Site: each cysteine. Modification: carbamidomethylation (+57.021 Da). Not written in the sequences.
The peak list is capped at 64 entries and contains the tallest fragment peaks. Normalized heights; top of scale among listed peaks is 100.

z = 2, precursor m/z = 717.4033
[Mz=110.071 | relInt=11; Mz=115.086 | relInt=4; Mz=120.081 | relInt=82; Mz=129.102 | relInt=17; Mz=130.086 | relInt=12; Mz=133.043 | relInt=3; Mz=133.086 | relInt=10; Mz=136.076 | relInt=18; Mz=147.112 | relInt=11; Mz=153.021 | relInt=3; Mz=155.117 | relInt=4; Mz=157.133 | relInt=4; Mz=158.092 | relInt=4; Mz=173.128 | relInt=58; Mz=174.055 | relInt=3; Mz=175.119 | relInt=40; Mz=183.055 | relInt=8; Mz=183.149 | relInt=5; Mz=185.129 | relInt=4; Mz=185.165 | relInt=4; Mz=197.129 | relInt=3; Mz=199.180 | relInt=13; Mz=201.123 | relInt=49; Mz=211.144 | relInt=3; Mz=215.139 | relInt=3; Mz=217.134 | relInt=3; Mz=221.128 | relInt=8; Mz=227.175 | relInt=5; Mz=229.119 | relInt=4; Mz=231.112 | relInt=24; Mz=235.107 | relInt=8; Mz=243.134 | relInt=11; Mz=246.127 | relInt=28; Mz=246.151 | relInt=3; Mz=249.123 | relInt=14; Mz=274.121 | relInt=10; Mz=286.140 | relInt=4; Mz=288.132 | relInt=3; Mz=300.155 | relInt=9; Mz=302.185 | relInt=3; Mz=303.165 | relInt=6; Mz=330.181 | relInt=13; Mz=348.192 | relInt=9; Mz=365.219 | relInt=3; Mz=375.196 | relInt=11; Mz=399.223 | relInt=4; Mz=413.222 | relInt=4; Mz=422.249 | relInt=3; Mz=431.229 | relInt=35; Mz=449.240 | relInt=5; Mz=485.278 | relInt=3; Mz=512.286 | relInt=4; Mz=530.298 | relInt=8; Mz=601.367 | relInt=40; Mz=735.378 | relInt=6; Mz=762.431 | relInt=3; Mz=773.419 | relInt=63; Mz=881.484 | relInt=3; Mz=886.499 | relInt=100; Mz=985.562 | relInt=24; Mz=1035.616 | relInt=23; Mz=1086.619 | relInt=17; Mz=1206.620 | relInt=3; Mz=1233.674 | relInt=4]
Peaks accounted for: imm(F) 120.081, internal-IA-CO 157.133, y1-NH3 158.092, a2 173.128, y1 175.119, internal-IA 185.129, internal-II-CO 199.180, b2 201.123, internal-FT-CO 221.128, internal-II 227.175, internal-DI 229.119, internal-FT-H2O 231.112, internal-FT 249.123, internal-IGD 286.140, b3-H2O 330.181, b3 348.192, y3 375.196, internal-IGDI 399.223, b4-H2O 431.229, b4 449.240, b5-H2O 530.298, y5 601.367, y7 773.419, y8 886.499, y9 985.562, y10 1086.619, y11 1233.674
Rank 1: SLFTVIGDIIAER (firm, 99%)
PTMs: none
Monoisotopic mass: 1432.7926 Da
Mass error: -0.4 ppm
Matched intensity: 71%
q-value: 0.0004
Precursor neutral mass: 1432.792 Da
Order not fixed by the main ion series: S1-L2, G7-D8, A11-E12

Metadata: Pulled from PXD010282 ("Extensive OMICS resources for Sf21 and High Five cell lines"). The study's record names Spodoptera frugiperda and Trichoplusia ni. Sample conditions: strain: Sf21; material: cells; extract: tryptic peptides, high pH reversed-phase prefractionated; method: MaxQuant Andromeda peak list, HCD FTMS. Digestion of the proteins employed trypsin. These are deconvoluted peaks, so an ion of higher charge, the precursor included, can appear at its 1+ m/z.